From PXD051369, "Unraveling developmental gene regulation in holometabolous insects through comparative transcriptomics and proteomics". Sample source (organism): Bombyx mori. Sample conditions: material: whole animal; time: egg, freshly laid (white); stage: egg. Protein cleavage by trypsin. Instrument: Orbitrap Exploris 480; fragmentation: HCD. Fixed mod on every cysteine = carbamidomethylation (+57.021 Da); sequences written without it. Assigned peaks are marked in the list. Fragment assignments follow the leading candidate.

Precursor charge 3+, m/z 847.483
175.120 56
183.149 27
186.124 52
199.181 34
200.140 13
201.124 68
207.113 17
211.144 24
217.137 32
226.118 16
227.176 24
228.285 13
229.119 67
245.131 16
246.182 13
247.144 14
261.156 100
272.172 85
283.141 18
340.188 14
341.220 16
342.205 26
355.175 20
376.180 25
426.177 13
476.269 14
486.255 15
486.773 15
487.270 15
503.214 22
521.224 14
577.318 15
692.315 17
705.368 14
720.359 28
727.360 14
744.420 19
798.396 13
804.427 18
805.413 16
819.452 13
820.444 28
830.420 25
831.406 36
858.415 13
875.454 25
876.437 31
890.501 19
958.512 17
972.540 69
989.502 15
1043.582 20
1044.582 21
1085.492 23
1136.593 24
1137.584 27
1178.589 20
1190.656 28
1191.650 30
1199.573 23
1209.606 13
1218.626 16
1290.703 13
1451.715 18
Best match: none found
Measured neutral mass: 2539.427 Da